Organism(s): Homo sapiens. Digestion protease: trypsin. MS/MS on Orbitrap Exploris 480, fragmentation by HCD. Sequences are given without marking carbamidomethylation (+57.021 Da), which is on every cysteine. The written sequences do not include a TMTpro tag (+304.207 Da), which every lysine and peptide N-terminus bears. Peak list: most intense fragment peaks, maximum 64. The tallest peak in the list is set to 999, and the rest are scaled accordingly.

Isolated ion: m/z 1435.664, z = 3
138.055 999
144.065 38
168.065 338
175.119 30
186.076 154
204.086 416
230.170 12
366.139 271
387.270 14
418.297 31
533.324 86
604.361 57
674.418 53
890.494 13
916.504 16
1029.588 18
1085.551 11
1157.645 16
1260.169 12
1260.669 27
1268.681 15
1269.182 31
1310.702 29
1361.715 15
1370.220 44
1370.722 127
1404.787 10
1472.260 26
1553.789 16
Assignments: 175.12 [y1 +R] | 387.27 [y3 +LV] | 674.42 [y6 +STV] | 890.49 [y8 +TD] | 418.30 [b1 +L] | 533.32 [b2 +D] | 604.36 [b3 +A] | 916.50 [b6 +PTN] | 1029.59 [b7 +L] | 1157.65 [b8 +Q] | 138.06 [HexNAc fragment oxonium] | 144.07 [HexNAc fragment oxonium] | 168.07 [HexNAc-2H2O oxonium] | 186.08 [HexNAc-H2O oxonium] | 204.09 [HexNAc oxonium] | 366.14 [HexHexNAc oxonium] | 1268.68 [Y0^2] | 1370.22 [Y1^2] | 1269.18 [Y0^2+i] | 1370.72 [Y1^2+i]
Likeliest peptide: LDAPTNLQFVNETDSTVLVR, glycosylated (about 1769 Da of glycan, composition uncertain)
Confidence: 90%
Precursor neutral mass: 4303.970 Da